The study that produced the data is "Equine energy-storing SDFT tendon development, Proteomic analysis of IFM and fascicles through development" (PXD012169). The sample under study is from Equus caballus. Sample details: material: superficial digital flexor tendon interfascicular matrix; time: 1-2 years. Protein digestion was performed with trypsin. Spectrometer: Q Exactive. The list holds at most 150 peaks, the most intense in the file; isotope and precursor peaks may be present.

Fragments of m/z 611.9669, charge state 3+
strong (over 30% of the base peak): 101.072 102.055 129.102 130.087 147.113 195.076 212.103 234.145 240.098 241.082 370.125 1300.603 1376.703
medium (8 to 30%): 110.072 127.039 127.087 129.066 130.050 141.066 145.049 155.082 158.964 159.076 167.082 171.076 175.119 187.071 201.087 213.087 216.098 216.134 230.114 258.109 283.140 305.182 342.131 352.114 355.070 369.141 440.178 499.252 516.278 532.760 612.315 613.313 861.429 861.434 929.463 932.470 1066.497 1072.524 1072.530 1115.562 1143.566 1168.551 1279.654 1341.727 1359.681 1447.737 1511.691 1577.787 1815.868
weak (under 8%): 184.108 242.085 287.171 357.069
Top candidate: QEEAPGHRPTTNPNASK (prob. 0.99)
Modifications: none
Chemical formula: C75H120N26O28
Intensity explained: 69%
Bonds covered: 9 of 16
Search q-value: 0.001
Protein match: Cysteine and glycine-rich protein 1 (CSRP1, A0A9L0SM87)
Protein positions: 119-135
Measured neutral mass: 1832.879 Da
Marked peaks: immonium E 102.055 | internal NP 212.103 | b2-NH3 241.082 | y1-H2O 129.102 | y2 234.145 | y13 1376.703 | b3-NH3 370.125 | y1 147.113 | b2-H2O 240.098 | y1-NH3 130.087 | a1 101.072 | b12-H2O 1300.603 | b4-H2O 440.178 | b3-H2O 369.141 | a2 230.114 | y5 516.278 | y3 305.182 | internal AS 159.076 | internal PG 155.082 | b2 258.109 | immonium H 110.072 | internal PG-CO 127.087 | y12 1279.654 | y9 929.463 | internal AS-H2O 141.066 | y2-H2O 216.134 | y13-NH3 1359.681 | internal PNA 283.140 | internal EA 201.087 | y14 1447.737 | b14-H2O 1511.691 | internal TN 216.098 | y5-NH3 499.252 | internal NP-CO 184.108 | b2-NH3 iso1 242.085 | y3-H2O 287.171